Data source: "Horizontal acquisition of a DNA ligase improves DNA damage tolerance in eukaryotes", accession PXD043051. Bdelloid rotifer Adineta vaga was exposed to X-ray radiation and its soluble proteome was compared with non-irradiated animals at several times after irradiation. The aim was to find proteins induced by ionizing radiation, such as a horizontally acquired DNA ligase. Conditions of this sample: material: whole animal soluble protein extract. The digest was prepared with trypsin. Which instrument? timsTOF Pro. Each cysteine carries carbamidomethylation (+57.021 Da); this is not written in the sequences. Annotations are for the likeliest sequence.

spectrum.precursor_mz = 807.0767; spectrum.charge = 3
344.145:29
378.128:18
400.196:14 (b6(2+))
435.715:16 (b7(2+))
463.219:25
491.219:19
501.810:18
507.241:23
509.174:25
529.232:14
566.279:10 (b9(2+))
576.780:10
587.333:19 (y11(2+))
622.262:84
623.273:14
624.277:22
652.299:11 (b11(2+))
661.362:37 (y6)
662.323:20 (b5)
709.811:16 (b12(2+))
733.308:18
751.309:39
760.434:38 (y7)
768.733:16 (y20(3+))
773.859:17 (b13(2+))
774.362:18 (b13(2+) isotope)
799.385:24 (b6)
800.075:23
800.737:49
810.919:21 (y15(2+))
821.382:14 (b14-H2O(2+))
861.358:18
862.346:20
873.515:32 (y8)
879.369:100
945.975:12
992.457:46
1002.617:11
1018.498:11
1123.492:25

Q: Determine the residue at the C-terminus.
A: Residue: arginine (R).

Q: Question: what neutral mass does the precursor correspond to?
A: Evaluating 3 × (m/z − 1.00728) gives 2418.208 Da.

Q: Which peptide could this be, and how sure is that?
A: DRYNLHAFNDGDKLVQTVASR (confident, 99%)